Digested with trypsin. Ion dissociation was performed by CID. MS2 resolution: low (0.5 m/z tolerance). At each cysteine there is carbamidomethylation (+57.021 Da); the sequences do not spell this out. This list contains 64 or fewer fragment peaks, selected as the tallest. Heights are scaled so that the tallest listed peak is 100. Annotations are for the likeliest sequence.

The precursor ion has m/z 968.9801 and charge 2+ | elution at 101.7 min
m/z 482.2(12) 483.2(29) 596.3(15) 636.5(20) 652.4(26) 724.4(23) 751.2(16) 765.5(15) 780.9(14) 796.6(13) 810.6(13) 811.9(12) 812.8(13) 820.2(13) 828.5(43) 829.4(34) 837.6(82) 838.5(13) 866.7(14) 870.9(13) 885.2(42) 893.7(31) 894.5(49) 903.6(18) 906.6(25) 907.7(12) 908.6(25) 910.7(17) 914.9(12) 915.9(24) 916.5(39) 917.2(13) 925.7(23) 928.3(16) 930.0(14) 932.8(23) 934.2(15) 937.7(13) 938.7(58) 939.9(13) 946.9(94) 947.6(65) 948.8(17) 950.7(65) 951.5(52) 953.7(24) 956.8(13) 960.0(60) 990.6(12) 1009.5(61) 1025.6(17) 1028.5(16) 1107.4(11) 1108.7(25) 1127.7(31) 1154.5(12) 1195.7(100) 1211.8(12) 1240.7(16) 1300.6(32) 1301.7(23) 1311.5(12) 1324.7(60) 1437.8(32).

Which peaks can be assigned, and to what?
482.2 -> b4-18; 483.2 -> b4-17; 596.3 -> b5-17; 652.4 -> y6; 724.4 -> b6-18; 765.5 -> y7; 894.5 -> y8; 960.0 -> p-18^2+; 1009.5 -> y9; 1108.7 -> y10; 1154.5 -> b10-18; 1195.7 -> y11; 1324.7 -> y12; 1437.8 -> y13

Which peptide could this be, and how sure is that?
QQNELESVDELSYIAAK
Assignment confidence: 0.99